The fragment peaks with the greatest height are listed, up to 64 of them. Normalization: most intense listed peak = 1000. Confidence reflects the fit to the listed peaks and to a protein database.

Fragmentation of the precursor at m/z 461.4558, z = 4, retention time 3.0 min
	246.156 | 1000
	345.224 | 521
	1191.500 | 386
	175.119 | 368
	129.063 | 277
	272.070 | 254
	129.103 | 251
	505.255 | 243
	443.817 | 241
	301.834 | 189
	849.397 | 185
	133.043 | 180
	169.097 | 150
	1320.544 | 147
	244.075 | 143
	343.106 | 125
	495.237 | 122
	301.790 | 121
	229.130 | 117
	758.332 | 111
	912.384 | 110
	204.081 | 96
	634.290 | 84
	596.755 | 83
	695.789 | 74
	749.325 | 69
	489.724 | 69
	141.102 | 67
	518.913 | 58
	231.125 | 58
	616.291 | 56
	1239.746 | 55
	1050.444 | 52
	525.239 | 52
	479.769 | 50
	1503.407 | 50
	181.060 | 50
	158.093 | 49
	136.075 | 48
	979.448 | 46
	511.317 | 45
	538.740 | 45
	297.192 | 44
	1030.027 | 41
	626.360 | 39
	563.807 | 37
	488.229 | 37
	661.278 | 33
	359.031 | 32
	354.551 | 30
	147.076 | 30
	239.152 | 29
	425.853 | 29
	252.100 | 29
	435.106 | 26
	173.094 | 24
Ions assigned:
immonium C(cam) 133.043
immonium Y 136.075
internal AP-CO 141.102
y1-NH3 158.093
internal AP 169.097
y1 175.119
y2-NH3 229.130
y2 246.156
b2-H2O 272.070
internal PAK 297.192
b3-H2O 343.106
y3 345.224
y4-NH3 488.229
y4 505.255
b9-H2O²⁺ 538.740
y5-H2O 616.291
y6 749.325
y7 912.384
b10-H2O 1191.500
b11-H2O 1320.544
Possible identities: {"EC[Carbamidomethyl]APAKHHYDEC[Carbamidomethyl]VAR": "99%"}
Modified residues: carbamidomethylation on C2 and carbamidomethylation on C12 | Elemental formula: C76H115N25O25S2 | Calculated mass: 1841.7937 Da | Error: +0.2 ppm | From protein: Cytochrome b-c1 complex subunit 6, mitochondrial (SMACR_07917, A0A8S8ZT01) | Protein positions: 89-103 | Measured neutral mass: 1841.794 Da

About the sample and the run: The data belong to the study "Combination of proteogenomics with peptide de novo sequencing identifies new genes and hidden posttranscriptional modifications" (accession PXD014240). The material is from Sordaria macrospora. Sample conditions: strain: R19027 (wild type); genotype: wild type; genome: PRJNA391581; material: mycelium; time: 7 days; medium: BMM liquid medium; method: trypsin digestion, pH 8. Enzyme used for proteolysis: trypsin.